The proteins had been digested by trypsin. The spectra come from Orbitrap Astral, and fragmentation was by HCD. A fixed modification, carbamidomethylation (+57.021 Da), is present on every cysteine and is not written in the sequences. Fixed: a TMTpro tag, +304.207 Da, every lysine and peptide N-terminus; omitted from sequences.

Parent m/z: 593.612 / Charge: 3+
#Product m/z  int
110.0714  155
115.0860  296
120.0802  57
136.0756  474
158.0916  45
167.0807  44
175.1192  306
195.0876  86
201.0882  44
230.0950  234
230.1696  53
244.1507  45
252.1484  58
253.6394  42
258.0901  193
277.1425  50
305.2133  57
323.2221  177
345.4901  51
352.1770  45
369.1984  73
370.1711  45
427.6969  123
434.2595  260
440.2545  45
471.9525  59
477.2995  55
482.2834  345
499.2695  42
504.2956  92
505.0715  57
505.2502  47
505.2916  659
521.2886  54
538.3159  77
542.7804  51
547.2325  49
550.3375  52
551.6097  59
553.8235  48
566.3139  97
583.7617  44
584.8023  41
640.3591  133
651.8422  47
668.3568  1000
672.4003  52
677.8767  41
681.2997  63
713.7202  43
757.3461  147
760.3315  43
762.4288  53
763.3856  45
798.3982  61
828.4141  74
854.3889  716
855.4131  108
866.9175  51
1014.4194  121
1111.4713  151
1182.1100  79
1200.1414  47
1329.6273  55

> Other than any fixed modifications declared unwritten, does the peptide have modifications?
Nope.

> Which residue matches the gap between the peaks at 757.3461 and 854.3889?
With a residue mass of 97.0528, proline (P) matches the gap of 97.0428.

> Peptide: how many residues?
The peptide is 12 residues long.

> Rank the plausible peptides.
EAYPCPCDIGHR, probability 99%

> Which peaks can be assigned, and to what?
110.0714 H immonium, 136.0756 Y immonium, 158.0916 y1-NH3, 175.1192 y1, 195.0876 int GH, 230.0950 int PC-CO, 258.0901 int PC, 305.2133 whole tag, 352.1770 y3-NH3, 369.1984 y3, 370.1711 y6-H2O++, 427.6969 y7++, 434.2595 b1, 477.2995 a2, 482.2834 y4, 505.2916 b2, 547.2325 y9-H2O++, 640.3591 a3, 668.3568 b3, 757.3461 y6, 854.3889 y7, 1014.4194 y8, 1111.4713 y9

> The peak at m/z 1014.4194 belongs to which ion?
The ion y8 gives the peak at m/z 1014.4194; it corresponds to the last 8 residues (CPCDIGHR), charge 1+.